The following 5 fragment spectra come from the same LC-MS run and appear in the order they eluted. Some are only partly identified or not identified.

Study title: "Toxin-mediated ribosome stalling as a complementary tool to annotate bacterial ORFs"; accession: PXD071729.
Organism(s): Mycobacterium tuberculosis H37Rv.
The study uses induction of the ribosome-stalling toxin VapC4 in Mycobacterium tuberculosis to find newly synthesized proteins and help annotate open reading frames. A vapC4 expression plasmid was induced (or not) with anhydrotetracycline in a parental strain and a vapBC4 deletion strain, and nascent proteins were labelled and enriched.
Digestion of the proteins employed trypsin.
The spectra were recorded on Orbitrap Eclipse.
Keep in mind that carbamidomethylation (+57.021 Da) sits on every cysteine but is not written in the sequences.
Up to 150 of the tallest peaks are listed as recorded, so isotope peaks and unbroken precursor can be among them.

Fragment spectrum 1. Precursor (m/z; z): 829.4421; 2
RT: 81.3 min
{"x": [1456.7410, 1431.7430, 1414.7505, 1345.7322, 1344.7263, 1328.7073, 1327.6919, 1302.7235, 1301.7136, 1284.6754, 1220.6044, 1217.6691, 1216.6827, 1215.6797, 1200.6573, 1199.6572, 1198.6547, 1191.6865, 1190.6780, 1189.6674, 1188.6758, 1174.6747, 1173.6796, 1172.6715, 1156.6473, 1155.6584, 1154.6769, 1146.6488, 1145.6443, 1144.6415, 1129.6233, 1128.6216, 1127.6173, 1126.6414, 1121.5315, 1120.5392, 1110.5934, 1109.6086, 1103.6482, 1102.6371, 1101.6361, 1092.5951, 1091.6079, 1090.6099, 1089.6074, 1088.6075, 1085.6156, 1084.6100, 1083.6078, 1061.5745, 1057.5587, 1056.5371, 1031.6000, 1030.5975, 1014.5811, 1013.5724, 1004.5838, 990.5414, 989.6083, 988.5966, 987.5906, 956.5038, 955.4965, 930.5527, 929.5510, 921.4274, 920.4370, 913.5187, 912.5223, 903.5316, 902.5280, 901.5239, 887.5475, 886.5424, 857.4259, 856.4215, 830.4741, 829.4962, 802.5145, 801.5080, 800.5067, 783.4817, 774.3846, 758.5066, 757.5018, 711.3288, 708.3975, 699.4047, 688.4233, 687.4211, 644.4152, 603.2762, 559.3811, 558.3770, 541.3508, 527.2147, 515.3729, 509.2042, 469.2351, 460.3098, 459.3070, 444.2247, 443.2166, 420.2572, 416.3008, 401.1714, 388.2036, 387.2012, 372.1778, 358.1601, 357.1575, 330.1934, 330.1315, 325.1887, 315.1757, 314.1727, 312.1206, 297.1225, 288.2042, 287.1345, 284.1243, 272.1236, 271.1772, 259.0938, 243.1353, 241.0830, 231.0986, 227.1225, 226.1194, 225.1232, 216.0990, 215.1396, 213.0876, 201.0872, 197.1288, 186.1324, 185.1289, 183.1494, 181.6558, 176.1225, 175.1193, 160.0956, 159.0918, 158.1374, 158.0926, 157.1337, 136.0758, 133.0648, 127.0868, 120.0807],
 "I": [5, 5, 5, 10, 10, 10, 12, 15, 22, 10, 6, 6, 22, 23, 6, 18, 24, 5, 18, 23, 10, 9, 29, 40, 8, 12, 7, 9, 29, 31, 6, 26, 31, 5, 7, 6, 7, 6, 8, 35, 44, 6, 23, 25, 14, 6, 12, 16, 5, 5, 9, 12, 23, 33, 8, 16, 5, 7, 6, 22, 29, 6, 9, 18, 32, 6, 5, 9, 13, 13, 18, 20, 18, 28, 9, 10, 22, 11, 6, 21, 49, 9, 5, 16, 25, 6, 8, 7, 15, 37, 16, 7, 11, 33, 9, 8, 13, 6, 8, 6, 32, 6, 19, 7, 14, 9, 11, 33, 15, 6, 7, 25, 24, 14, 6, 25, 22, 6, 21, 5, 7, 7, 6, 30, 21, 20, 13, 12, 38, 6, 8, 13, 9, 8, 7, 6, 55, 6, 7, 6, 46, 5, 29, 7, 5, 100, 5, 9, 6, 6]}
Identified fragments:
y1 175.1193
y2 288.2042
y3 459.3070
y4 558.3770
y5 687.4211
y6 800.5067
y7 929.5510
y8 1030.5975
y9 1144.6415
y10 1215.6797
y11 1344.7263
b2 185.1289
b3 314.1727
b4 443.2166
y1-17 158.0926
y2-17 271.1772
y4-17 541.3508
y6-17 783.4817
y7-17 912.5223
y8-17 1013.5724
y9-18 1126.6414
y9-17 1127.6173
y10-17 1198.6547
y11-17 1327.6919
y12-17 1456.7410
b7-18 711.3288
a2 157.1337
EA internal 201.0872
TE-18 internal 213.0876
LE-28 internal 215.1396
NT internal 216.0990
LE-18 internal 225.1232
TE internal 231.0986
EE-18 internal 241.0830
LE internal 243.1353
EE internal 259.0938
EEA-18 internal 312.1206
EEA internal 330.1315
LEE internal 372.1778
a2+i 158.1374
y1+i 176.1225
b2+i 186.1324
b3+i 315.1757
y3+i 460.3098
y4+i 559.3811
y5+i 688.4233
y6+i 801.5080
y6+2i 802.5145
y7-17+i 913.5187
y7+i 930.5527
y8-17+i 1014.5811
y8+i 1031.6000
y9-17+i 1128.6216
y9-17+2i 1129.6233
y9+i 1145.6443
y9+2i 1146.6488
y10-17+i 1199.6572
y10-17+2i 1200.6573
y10+i 1216.6827
y11+i 1345.7322
Peptide: ALEEANTELEVK(carb)IR, probability 90%
Mods: carbamylation on K12
Elemental formula: C70H120N20O26
Matched intensity: 50%
Residues whose order the peaks leave open: A1-L2

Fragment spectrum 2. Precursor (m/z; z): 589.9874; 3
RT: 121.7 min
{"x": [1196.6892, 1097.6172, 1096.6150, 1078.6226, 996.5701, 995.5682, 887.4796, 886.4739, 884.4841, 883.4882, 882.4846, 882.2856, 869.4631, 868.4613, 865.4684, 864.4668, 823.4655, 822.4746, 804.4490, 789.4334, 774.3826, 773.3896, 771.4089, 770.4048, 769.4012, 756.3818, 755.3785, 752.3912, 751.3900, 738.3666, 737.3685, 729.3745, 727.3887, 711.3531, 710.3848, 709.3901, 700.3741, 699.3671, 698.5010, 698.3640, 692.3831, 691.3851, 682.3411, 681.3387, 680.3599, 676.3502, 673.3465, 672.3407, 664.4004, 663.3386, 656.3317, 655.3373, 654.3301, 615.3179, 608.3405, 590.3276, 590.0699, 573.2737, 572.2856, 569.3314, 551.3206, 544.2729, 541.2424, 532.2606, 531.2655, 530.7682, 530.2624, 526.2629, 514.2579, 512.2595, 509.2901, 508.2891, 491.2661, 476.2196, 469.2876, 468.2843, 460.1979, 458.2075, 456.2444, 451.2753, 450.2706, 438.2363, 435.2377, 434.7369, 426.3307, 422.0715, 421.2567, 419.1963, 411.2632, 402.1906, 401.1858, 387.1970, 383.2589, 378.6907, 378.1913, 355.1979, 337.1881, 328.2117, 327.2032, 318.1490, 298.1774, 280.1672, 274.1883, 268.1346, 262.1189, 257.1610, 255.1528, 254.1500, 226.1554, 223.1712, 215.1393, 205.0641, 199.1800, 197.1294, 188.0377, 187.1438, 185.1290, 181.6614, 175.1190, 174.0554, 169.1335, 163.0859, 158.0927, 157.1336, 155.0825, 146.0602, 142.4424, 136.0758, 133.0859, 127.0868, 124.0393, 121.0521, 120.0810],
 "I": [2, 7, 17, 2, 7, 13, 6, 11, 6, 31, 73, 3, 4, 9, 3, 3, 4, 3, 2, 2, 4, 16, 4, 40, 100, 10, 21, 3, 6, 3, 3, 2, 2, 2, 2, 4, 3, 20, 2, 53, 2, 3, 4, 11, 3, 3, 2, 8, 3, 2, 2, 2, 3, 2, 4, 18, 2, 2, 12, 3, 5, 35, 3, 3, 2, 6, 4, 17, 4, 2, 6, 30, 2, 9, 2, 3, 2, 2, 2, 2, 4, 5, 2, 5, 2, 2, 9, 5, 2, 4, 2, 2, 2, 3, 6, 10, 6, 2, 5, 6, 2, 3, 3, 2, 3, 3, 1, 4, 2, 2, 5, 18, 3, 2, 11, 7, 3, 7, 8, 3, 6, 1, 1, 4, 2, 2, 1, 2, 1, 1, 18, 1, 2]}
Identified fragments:
y1 175.1190
y2 274.1883
y3 421.2567
y4 508.2891
y5 698.3640
y6 769.4012
y7 882.4846
y8 995.5682
y9 1096.6150
b2 205.0641
b3 318.1490
b4 419.1963
b5 476.2196
b6 573.2737
b7 672.3407
b8 773.3896
b9 886.4739
y1-17 158.0927
y2-17 257.1610
y4-17 491.2661
y5-18 680.3599
y5-17 681.3387
y6-18 751.3900
y7-18 864.4668
b3-64 254.1500
b4-64 355.1979
b4-18 401.1858
b5-18 458.2075
b7-64 608.3405
b7-18 654.3301
b8-64 709.3901
b8-18 755.3785
b9-64 822.4746
b9-18 868.4613
p^2 884.4841
GP-28 internal 127.0868
GP internal 155.0825
LA-28 internal 157.1336
PV-28 internal 169.1335
LA internal 185.1290
LT-28 internal 187.1438
PV internal 197.1294
LT internal 215.1393
AW(kyn) internal 262.1189
PVT-18 internal 280.1672
PVT internal 298.1774
PVTI internal 411.2632
imm F 120.0810
b3-64+i 255.1528
y4+i 509.2901
b7-18+i 655.3373
b7+i 673.3465
y5-17+i 682.3411
y5+i 699.3671
y5+2i 700.3741
y6-18+i 752.3912
b8-18+i 756.3818
y6+i 770.4048
y6+2i 771.4089
y7-18+i 865.4684
b9-18+i 869.4631
y7+i 883.4882
b9+i 887.4796
y8+i 996.5701
y9+i 1097.6172
Peptide: GM(ox)LTGPVTILAW(kyn)SFVR, probability 90%
Mods: oxidation on M2 and oxidation to kynurenine on W12
Elemental formula: C81H130N20O22S
Matched intensity: 71%
Residues whose order the peaks leave open: G1-M2

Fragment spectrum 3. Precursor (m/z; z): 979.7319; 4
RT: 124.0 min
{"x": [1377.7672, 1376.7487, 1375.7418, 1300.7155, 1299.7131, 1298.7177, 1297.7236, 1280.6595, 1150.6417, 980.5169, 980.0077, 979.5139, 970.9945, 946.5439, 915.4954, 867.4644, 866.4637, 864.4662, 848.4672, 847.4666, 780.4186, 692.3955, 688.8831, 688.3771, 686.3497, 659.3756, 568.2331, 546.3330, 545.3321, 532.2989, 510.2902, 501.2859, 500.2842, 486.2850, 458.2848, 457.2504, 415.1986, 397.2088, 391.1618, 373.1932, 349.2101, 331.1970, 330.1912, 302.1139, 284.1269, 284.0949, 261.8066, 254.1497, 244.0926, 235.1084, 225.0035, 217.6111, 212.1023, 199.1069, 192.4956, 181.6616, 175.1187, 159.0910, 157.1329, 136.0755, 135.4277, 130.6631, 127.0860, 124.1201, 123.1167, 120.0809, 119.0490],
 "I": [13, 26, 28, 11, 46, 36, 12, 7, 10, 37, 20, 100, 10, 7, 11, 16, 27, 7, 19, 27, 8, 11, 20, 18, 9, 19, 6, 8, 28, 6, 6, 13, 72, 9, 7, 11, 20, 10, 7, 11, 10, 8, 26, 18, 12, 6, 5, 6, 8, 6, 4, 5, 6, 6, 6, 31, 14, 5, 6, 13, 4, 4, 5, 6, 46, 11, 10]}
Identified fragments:
y3 349.2101
y5 545.3321
y6 692.3955
y8 866.4637
y13 1375.7418
y13^2 688.3771
b2 302.1139
b3 415.1986
b6 686.3497
y3-18 331.1970
GVP internal 254.1497
PAD internal 284.1269
PEGL internal 397.2088
PEGLI internal 510.2902
imm F 120.0809
imm Y 136.0755
imm W 159.0910
y5+i 546.3330
y13^2+i 688.8831
y8+i 867.4644
y13+i 1376.7487
Peptide: DWLLGTPADDWVSM(ox)AVVSDGSYGVPEGLISSFPVTTK selected as M+3, probability 55%; or DWLLGTPADDW(ox)VSMAVVSDGSYGVPEGLISSFPVTTK selected as M+3, probability 5%
The fragments leave the site open.

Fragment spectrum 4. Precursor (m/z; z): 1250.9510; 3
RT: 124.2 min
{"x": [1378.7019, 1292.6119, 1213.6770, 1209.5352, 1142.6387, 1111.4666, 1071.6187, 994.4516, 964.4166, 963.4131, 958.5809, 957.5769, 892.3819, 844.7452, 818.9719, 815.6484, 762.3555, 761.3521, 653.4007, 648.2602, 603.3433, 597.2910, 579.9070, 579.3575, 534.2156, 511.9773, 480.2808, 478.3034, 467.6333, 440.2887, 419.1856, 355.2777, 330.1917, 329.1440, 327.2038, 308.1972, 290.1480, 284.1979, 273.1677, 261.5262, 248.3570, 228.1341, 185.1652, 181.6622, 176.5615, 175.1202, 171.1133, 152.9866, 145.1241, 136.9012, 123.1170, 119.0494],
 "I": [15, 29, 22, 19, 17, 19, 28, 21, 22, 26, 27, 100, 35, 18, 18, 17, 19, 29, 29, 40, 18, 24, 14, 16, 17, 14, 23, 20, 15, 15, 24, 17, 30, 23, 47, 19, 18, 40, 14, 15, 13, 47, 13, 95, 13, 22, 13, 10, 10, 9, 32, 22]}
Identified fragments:
y1 175.1202
y2 290.1480
y3 419.1856
y4 534.2156
y5 648.2602
y6 761.3521
y7 892.3819
y8 963.4131
y10 1209.5352
b2 228.1341
b3 327.2038
b4 440.2887
b7 653.4007
b5-17 480.2808
AADA internal 329.1440
PELAAD internal 597.2910
y6+i 762.3555
y8+i 964.4166
Peptide: VQVLGGVLTTPELAADAAATAQTSQFVM(ox)AMINDEDR selected as M+1, probability 90%
Mods: oxidation on M28
Elemental formula: C159H261N43O57S2
Matched intensity: 38%
Residues whose order the peaks leave open: V1-Q2, G5-V7, L8-F26, V27-M28

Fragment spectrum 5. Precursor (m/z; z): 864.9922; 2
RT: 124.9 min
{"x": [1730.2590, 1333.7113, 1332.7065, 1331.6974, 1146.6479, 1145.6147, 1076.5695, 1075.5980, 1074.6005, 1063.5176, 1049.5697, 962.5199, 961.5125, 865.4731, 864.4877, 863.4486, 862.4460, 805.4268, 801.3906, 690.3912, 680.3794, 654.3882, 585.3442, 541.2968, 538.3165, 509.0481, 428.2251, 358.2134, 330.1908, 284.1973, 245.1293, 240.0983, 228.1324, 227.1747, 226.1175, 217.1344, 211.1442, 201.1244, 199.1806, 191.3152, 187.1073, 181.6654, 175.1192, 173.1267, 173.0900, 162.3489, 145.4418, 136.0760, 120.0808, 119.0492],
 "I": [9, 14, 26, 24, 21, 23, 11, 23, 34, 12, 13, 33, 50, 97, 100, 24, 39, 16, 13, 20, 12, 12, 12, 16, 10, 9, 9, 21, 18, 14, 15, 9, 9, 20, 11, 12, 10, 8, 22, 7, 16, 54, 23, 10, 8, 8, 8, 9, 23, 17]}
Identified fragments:
y1 175.1192
y6 690.3912
y7 805.4268
y8 862.4460
y9 961.5125
y10 1074.6005
y13 1331.6974
b2 227.1747
b3 284.1973
b7 654.3882
y3-17 358.2134
a2 199.1806
p^2 864.4877
TV-28 internal 173.1267
TV internal 201.1244
y8+i 863.4486
y9+i 962.5199
y10+i 1075.5980
y13+i 1332.7065
y13+2i 1333.7113
Peptide: LLGIDAAIVGDLMATVR selected as M+1, probability 99%
Mods: none
Elemental formula: C76H134N20O23S
Matched intensity: 52%
Residues whose order the peaks leave open: D5-A7, L12-V16